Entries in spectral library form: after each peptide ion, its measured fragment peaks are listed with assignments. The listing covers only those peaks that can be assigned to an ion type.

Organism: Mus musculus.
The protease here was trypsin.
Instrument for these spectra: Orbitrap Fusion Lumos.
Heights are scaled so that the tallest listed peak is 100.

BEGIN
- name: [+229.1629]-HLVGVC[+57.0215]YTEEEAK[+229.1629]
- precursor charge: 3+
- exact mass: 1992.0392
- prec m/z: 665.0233
[133.04,54] imm(C(cam))
[136.08,66] imm(Y)
[203.10,8] internal TE-CO
[213.09,10] internal TE-H2O
[230.17,98] whole tag
[231.10,15] internal TE
[241.08,9] internal EE-H2O
[247.11,5] internal YT-H2O
[259.09,7] internal EE
[265.12,5] internal YT
[290.20,6] b3++
[296.11,18] internal C[+57.0215]Y-CO
[318.71,38] b4++
[324.10,5] internal C[+57.0215]Y
[339.24,12] a1
[360.14,5] internal TEE
[367.23,75] b1
[368.24,9] b5++
[376.28,95] y1
[407.14,19] internal C[+57.0215]YT-H2O
[425.15,6] internal C[+57.0215]YT
[447.31,88] y2
[448.26,12] b6++
[452.32,9] a2
[480.31,63] b2
[558.35,14] y3-H2O
[576.36,45] y3
[579.38,55] b3
[636.40,100] b4
[687.39,9] y4-H2O
[705.40,45] y4
[707.48,23] a5
[735.47,76] b5
[816.43,14] y5-H2O
[834.44,27] y5
[867.51,10] a6
[895.50,21] b6
[935.49,25] y6
[1098.55,6] y7
END
Assignment confidence: near certain

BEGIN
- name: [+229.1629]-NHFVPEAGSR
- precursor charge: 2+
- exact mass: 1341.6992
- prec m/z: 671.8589
[120.08,6] imm(F)
[158.09,21] y1-NH3
[175.12,52] y1
[199.11,9] internal PE-CO
[227.10,25] internal PE
[230.17,100] whole tag
[285.13,7] internal HF
[298.14,7] internal PEA
[316.22,17] a1
[344.21,48] b1
[373.18,15] y4-NH3
[390.21,45] y4
[453.28,24] a2
[481.27,48] b2
[599.28,11] y6-NH3
[600.35,23] a3
[611.32,8] b3-NH3
[616.31,38] y6
[628.34,46] b3
[663.35,15] precursor-NH3++
[715.38,19] y7
[727.41,38] b4
[862.44,26] y8
[953.50,7] b6
[999.50,11] y9
END
Assignment confidence: near certain

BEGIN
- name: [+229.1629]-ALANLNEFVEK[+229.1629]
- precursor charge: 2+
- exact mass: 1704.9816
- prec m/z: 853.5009
[120.08,45] imm(F)
[230.17,100] whole tag
[273.21,20] a1
[301.21,43] b1
[376.28,32] y1
[386.30,7] a2
[414.29,26] b2
[485.33,17] b3
[505.32,12] y2
[571.38,6] a4
[599.37,26] b4
[604.39,9] y3
[712.46,8] b5
[751.46,9] y4
[826.50,9] b6
[955.54,11] b7
[1102.61,5] b8
END
Assignment confidence: near certain